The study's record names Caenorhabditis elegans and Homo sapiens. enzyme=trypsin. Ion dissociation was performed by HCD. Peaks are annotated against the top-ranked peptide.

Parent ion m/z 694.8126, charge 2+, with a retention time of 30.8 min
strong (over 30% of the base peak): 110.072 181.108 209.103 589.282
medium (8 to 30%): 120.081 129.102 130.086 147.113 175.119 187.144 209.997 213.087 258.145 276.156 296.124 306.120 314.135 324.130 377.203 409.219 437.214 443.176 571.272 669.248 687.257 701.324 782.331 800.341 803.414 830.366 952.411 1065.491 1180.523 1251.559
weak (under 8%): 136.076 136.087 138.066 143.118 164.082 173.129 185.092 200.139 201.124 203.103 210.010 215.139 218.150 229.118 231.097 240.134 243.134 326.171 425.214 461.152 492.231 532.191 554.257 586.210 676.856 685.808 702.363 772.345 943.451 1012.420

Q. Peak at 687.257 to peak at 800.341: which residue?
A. Peak-to-peak difference 113.084; matches leucine or isoleucine (L/I), residue mass 113.084.

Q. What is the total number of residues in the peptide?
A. 12 residues.

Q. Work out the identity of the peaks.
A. immonium H 110.07, y1-H2O 129.10, y1-NH3 130.09, y1 147.11, a2 181.11, internal PD-CO 185.09, internal TL-CO 187.14, internal DI-CO 201.12, internal TE-CO 203.10, b2 209.10, internal PD 213.09, internal TL 215.14, internal DI 229.12, internal TE 231.10, y2-H2O 258.15, y2 276.16, internal PDT-H2O 296.12, b3-H2O 306.12, internal PDT 314.14, b3 324.13, internal LPD 326.17, y3 377.20, a4 409.22, b4 437.21, internal PDTE 443.18, y4 492.23, y5-H2O 571.27, b5 586.21, y5 589.28, b6-H2O 669.25, p-H2O 2+ 685.81, b6 687.26, y6 702.36, a7 772.35, b7-H2O 782.33, b7 800.34, y7 803.41, y8 952.41, b9 1012.42, y9 1065.49, y10 1180.52, y11 1251.56

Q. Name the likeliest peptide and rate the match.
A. HADIC(mmts)TLPDTEK - 0.99